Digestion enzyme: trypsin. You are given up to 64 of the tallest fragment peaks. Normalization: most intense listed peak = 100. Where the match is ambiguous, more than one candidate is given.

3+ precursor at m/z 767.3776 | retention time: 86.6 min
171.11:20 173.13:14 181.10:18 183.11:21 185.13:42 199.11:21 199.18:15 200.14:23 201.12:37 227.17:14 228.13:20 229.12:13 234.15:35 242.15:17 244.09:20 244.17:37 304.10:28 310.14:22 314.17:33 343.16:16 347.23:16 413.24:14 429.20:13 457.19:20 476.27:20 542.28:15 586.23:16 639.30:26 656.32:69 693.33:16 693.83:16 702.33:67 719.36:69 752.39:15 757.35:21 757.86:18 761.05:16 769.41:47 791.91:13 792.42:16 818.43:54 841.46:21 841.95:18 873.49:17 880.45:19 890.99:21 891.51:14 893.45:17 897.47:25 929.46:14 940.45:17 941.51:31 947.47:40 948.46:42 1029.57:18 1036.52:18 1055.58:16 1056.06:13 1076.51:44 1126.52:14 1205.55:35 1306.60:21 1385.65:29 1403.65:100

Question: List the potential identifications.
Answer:
1. IAEVENIQPTEEEVNEEISK	0.99

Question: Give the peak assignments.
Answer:
  171.11 internal PT-CO
  173.13 internal IS-CO
  181.10 internal PT-H2O
  183.11 internal IS-H2O
  185.13 b2
  199.11 internal PT
  200.14 internal NI-CO
  201.12 internal IS
  228.13 internal NI
  229.12 internal EV
  234.15 y2
  242.15 internal IQ
  244.09 internal EN
  314.17 b3
  343.16 internal VEN
  347.23 y3
  413.24 b4
  429.20 internal AEVE
  457.19 internal PTEE
  476.27 y4
  542.28 b5
  639.30 b6-NH3
  656.32 b6
  693.33 y12-H2O^2+
  693.83 y12-H2O^2+ isotope
  702.33 y12^2+
  719.36 y6
  757.35 y13-H2O^2+
  769.41 b7
  818.43 y7
  880.45 b8-NH3
  897.47 b8
  929.46 y8-H2O
  947.47 y8
  1076.51 y9
  1205.55 y10
  1306.60 y11
  1385.65 y12-H2O
  1403.65 y12

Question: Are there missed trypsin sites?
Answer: Missed sites: 0.

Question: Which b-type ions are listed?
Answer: b2, b3, b4, b5, b6, b7 and b8.

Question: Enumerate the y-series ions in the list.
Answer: y2, y3, y4, y6, y7, y8, y9, y10, y11 and y12.

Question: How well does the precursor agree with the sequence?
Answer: The theoretical value, m/z 767.3762, yields a relative error of +1.8 ppm.